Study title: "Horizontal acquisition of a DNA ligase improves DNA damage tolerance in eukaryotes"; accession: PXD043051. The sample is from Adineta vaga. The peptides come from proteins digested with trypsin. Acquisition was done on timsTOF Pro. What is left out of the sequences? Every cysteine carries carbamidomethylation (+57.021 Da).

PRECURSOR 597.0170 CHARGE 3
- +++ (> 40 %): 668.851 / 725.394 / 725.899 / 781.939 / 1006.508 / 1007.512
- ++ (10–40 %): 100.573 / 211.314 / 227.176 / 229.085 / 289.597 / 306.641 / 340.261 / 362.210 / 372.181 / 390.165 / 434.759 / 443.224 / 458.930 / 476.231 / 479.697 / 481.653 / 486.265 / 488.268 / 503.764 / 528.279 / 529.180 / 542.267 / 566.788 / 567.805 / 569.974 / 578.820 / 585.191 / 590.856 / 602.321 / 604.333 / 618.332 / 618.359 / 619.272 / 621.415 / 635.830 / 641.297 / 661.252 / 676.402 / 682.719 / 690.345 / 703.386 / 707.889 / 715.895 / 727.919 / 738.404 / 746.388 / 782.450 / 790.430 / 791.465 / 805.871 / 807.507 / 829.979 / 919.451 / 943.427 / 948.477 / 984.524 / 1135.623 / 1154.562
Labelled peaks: y6 (746.388), y8 +PY (1006.508), y8^2+ (503.764), y9^2+ +K (567.805), y10^2+ +T (618.332), y11^2+ +T (668.851), y12^2+ +I (725.394), y13^2+ +I (781.939), b2 +LL (227.176), b3 +I (340.261), y4-H2O (486.265), y14-NH3^2+ (829.979), PYE internal (390.165), y12^2+ isotope (725.899), y8 isotope (1007.512)
Rank 1: LLIITTKPYEIDEIK
Confidence: 99%
Next best: none close
Modified residues: none; Elemental formula: C84H141N17O25; Calculated mass: 1788.0285 Da; Precursor mass error: +0.4 ppm; Share of listed intensity explained: 47%; Bonds covered: 7 of 14; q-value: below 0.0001; Neutral mass: 1788.029 Da